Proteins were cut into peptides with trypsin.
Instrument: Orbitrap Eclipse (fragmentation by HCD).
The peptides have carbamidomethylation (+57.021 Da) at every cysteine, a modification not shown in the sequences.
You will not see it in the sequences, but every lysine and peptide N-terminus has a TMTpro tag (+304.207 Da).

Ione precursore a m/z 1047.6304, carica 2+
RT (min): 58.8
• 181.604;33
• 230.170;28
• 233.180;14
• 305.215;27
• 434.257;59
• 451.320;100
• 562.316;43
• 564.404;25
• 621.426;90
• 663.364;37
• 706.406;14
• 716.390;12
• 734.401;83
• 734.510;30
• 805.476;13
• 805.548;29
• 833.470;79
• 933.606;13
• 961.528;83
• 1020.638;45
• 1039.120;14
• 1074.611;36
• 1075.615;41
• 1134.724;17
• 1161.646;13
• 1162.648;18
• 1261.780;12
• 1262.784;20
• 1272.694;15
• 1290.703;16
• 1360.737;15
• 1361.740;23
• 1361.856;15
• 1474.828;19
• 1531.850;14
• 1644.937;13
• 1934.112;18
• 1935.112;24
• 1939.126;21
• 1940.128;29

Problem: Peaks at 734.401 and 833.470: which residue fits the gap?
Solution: The spacing comes out at 99.069. That corresponds to valine (V), residue mass 99.068.

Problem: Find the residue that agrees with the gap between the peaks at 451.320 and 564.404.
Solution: The gap comes to 113.084. The residue that fits is leucine or isoleucine (L/I), residue mass 113.084.

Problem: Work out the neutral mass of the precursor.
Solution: Computed: 2093.246 Da. Method: (m/z − 1.00728) × 2.

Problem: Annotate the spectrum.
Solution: 451.320 -> y1+ | 564.404 -> y2+ | 621.426 -> y3+ | 734.510 -> y4+ | 805.548 -> y5+ | 933.606 -> y6+ | 1020.638 -> y7+ | 1261.780 -> y9+ | 434.257 -> b1+ | 562.316 -> b2+ | 663.364 -> b3+ | 734.401 -> b4+ | 833.470 -> b5+ | 961.528 -> b6+ | 1074.611 -> b7+ | 1161.646 -> b8+ | 1360.737 -> b10+ | 716.390 -> b4-H2O+ | 706.406 -> a4+ | 805.476 -> a5+ | 1039.120 -> p-NH3++ | 305.215 -> intact tag | 1075.615 -> b7+ M+1 | 1162.648 -> b8+ M+1 | 1361.740 -> b10+ M+1

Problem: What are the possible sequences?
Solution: EQTAVQISQALGLK
How sure: firm

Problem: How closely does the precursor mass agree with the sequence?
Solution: That is an error of +5.8 ppm, since the calculated m/z is 1047.6244.

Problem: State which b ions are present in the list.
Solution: b1, b2, b3, b4, b5, b6, b7, b8 and b10.